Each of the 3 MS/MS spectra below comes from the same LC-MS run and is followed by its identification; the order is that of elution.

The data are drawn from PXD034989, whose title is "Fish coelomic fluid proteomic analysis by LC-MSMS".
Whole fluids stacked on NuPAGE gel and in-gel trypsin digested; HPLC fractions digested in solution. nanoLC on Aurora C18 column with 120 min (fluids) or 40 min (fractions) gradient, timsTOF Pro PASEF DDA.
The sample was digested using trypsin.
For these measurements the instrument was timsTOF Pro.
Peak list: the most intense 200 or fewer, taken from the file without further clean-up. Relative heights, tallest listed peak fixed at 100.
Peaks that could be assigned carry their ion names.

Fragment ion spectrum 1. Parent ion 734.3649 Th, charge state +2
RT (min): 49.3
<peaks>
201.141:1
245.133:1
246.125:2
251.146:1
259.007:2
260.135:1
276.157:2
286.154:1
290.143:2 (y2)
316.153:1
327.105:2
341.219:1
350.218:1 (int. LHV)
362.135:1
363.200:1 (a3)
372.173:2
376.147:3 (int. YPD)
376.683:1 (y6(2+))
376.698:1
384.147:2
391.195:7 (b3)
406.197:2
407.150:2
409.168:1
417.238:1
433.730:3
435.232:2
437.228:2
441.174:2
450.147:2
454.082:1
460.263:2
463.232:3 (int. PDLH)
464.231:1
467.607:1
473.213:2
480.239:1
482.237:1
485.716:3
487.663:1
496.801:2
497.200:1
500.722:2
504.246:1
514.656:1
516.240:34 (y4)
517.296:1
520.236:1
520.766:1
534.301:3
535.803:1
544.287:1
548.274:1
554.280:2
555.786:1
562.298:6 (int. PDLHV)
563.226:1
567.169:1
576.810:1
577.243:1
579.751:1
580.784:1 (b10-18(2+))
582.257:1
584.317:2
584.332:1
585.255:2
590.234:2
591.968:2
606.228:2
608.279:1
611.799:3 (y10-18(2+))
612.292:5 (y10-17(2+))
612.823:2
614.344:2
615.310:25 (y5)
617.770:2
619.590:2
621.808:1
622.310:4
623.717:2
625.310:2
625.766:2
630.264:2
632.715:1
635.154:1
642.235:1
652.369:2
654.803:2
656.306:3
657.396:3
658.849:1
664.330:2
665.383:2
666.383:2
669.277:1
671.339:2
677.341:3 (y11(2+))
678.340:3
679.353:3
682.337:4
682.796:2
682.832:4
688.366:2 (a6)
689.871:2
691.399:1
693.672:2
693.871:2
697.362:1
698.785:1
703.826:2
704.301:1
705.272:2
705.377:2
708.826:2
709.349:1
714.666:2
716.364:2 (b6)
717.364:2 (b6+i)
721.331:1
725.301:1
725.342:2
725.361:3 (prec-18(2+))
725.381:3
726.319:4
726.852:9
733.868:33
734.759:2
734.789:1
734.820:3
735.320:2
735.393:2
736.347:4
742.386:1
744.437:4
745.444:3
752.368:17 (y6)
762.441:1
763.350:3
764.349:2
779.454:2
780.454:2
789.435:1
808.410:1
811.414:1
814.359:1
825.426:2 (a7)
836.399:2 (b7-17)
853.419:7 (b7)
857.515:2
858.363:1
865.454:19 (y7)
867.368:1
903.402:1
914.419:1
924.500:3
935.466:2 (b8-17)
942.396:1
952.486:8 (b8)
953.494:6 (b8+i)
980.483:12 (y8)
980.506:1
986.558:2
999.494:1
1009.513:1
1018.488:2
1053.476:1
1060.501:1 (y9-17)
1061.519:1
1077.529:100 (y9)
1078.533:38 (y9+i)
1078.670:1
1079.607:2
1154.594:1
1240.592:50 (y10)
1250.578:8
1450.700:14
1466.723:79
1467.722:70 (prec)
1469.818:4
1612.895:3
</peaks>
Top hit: NIYPDLHVPEDR, probable; NIYPDIHVPEDR, outside chance
Calculated monoisotopic mass: 1466.7154 Da; Mass error: -0.1 ppm; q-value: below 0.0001; Order taken from the database: P9-E10, D11-R12

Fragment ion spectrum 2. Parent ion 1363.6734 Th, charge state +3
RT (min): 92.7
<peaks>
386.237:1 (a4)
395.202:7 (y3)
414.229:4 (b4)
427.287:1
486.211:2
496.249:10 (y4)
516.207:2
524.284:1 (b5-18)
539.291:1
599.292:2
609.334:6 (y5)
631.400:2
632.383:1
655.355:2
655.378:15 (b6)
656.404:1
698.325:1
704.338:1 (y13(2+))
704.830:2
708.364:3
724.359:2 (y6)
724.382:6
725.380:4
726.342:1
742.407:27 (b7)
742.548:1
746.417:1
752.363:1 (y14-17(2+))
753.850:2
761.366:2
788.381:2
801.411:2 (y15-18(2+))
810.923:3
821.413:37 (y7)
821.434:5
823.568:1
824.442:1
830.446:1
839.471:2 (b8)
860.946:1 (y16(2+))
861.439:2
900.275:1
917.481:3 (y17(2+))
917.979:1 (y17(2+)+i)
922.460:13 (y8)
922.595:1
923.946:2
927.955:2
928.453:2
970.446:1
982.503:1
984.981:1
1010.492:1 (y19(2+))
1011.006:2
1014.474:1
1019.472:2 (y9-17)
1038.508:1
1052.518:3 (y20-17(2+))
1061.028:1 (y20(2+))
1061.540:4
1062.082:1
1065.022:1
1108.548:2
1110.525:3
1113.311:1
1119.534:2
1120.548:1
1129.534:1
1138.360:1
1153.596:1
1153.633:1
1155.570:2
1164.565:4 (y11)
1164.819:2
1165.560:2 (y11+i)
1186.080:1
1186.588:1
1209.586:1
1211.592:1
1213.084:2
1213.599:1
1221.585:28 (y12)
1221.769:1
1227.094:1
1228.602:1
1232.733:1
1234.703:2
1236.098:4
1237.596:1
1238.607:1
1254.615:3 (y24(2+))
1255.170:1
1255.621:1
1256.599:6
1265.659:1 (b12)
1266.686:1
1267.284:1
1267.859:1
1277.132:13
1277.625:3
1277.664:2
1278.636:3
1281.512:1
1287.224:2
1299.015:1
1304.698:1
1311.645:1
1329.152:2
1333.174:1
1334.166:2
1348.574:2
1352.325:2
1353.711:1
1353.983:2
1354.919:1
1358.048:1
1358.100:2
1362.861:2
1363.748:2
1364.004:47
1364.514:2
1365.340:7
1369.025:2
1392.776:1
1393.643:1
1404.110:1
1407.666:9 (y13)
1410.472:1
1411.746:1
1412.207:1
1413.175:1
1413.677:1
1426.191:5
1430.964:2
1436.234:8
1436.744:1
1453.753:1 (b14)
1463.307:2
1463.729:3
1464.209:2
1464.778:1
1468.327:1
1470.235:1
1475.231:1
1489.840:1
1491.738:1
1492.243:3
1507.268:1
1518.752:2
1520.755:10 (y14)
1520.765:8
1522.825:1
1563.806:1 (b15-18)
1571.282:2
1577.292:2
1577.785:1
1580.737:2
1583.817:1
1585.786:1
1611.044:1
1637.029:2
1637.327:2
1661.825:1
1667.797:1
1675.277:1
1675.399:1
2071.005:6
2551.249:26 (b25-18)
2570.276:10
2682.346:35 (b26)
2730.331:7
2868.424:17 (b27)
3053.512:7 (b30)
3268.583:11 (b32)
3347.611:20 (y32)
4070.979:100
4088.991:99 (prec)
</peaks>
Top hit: NVVTQLSPPTDLSTQSNADTGELTVLWGGANTPDITGYR, probable
Calculated monoisotopic mass: 4087.9974 Da; Mass error: +0.2 ppm; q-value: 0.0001; Order taken from the database: N1-T4, Q5-L6, P9-L12, S13-T14, S16-D19, G21-E22, T24-V25, G29-A30, G37-R39

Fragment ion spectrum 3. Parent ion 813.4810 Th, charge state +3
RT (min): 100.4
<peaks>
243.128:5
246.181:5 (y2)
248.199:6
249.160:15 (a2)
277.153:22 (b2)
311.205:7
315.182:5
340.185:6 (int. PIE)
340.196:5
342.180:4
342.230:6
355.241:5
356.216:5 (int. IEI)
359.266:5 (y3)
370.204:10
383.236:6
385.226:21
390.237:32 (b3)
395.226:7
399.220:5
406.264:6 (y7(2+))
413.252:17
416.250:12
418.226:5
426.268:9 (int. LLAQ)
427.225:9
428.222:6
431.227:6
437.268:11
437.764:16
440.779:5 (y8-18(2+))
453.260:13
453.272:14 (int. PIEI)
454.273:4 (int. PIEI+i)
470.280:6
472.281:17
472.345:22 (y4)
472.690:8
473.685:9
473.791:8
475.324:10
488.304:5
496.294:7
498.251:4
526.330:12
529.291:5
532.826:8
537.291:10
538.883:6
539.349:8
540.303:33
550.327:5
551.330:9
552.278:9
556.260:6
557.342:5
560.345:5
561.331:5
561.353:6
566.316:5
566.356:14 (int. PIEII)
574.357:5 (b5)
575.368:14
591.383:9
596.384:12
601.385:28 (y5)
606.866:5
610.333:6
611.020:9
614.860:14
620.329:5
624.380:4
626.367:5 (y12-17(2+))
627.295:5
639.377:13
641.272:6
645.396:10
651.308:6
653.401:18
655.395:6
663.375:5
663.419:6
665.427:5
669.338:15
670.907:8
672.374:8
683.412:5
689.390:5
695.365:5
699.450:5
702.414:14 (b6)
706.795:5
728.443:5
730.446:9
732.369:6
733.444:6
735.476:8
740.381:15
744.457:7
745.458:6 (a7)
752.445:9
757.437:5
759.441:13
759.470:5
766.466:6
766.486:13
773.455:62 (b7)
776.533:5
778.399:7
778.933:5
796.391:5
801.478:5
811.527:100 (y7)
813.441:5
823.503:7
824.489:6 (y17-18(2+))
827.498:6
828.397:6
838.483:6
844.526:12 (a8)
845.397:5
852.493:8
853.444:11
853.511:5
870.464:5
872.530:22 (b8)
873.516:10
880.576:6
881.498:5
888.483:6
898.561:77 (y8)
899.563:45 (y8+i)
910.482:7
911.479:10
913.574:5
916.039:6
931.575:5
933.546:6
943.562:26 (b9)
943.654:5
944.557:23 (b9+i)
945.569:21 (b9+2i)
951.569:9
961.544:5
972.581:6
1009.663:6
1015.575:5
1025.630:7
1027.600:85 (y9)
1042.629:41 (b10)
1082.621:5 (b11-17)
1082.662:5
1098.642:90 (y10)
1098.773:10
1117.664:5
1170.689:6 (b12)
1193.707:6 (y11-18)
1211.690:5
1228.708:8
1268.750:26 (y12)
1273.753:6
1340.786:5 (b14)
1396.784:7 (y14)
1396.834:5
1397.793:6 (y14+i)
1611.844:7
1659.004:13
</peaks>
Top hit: YILLAQAVAVGAGIAESPIEIIVK, secure
Calculated monoisotopic mass: 2437.4196 Da; Mass error: +0.6 ppm; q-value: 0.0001; Source protein: Cadherin-1 (LOC115167390, A0A674EMI0); Location: 234-257; Order taken from the database: Y1-I2, L4-A5, G11-A12, G13-I14, P18-I19, V23-K24